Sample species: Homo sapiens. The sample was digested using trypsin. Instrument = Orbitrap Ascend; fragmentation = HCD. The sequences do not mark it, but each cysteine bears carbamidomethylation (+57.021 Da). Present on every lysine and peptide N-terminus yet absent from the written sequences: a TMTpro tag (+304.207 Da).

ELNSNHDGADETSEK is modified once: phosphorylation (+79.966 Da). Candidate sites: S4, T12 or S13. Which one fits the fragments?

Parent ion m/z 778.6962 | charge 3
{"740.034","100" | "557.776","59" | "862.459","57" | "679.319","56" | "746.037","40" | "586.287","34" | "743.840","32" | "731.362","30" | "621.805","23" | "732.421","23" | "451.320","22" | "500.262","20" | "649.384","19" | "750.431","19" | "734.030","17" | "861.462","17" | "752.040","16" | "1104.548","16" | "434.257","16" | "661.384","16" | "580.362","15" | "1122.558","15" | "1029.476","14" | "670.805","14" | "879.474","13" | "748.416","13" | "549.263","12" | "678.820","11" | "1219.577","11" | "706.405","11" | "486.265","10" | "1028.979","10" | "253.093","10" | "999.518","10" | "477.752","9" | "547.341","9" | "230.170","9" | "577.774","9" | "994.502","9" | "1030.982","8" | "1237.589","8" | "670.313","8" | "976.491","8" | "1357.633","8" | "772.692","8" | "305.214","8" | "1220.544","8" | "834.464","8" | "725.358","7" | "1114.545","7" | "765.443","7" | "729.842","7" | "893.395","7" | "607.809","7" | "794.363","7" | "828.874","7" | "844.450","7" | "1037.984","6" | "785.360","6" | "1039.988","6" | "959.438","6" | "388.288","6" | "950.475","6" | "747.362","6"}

Site assignment: S13 (ELNSNHDGADETS(+79.97)EK). There is a fit between y_3 at 747.362 and b_12²⁺ at 794.363 and S13, and none between y_3 at 747.362 and b_12²⁺ at 794.363 and T12. S13 accounts for b_7²⁺ at 557.776, b_10²⁺ at 679.319 and b_5 at 862.459, which S4 cannot do.

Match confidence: 98%
Annotated peaks: 253.093 = HD internal, 305.214 = whole tag, 434.257 = b_1, 451.320 = y_1, 500.262 = b_6²⁺, 547.341 = b_2, 549.263 = b_7-NH3²⁺, 557.776 = b_7²⁺, 577.774 = b_8-NH3²⁺, 580.362 = y_2, 586.287 = b_8²⁺, 621.805 = b_9²⁺, 649.384 = y_3-H3PO4, 661.384 = b_3, 670.313 = b_10-H2O²⁺, 670.805 = b_10-NH3²⁺, 679.319 = b_10²⁺, 743.840 = b_11²⁺, 746.037 = parent-H3PO4³⁺, 747.362 = y_3, 748.416 = b_4, 750.431 = y_4-H3PO4, 772.692 = parent-H2O³⁺, 785.360 = b_12-H2O²⁺, 794.363 = b_12²⁺, 828.874 = b_13-H3PO4²⁺, 834.464 = a_5, 844.450 = b_5-H2O, 862.459 = b_5, 879.474 = y_5-H3PO4, 893.395 = b_14-H3PO4²⁺, 959.438 = y_5-H2O, 994.502 = y_6-H3PO4, 999.518 = b_6, 1114.545 = b_7, 1122.558 = y_8-H3PO4, 1220.544 = y_8, 1237.589 = y_9-H3PO4, 1357.633 = b_10